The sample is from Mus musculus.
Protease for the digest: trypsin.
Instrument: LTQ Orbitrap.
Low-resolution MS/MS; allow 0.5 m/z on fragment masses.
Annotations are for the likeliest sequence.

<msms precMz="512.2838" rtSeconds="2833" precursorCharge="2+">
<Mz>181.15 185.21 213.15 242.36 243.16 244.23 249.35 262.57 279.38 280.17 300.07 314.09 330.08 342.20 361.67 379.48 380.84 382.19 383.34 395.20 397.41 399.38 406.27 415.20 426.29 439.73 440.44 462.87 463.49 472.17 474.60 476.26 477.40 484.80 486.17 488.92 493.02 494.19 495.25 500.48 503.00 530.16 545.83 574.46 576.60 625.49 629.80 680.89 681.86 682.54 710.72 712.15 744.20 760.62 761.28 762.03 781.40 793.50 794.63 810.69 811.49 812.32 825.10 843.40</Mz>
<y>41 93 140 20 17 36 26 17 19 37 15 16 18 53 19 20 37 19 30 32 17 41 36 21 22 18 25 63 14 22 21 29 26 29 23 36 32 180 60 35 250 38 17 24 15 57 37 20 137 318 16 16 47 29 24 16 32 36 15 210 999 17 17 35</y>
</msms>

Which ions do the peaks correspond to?
m/z 181.15: y(1) +R[Label:13C(6)]
m/z 280.17: y(2) +V
m/z 494.19: y(4) +DV
m/z 682.54: y(6) +GM
m/z 811.49: y(7) +E
m/z 213.15: b(2) +VL
m/z 342.20: b(3) +E
m/z 399.38: b(4) +G
m/z 530.16: b(5) +M
m/z 843.40: b(8) +DVV
m/z 476.26: y(4)-H2O
m/z 793.50: y(7)-H2O
m/z 185.21: a(2)
m/z 503.00: parent-H2O++
m/z 495.25: y(4) M+1
m/z 794.63: y(7)-H2O M+1
m/z 812.32: y(7) M+1

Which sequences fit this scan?
VLEGMDVVR[Label:13C(6)]
Confidence in the match: confident, 99%

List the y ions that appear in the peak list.
y1, y2, y4, y6 and y7.

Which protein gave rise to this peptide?
Peptidyl-prolyl cis-trans isomerase B (Ppib, P24369), residues 172 to 180.

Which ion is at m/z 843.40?
m/z 843.40 is assigned as b(8), that is, the first 8 residues (VLEGMDVV), charge 1+.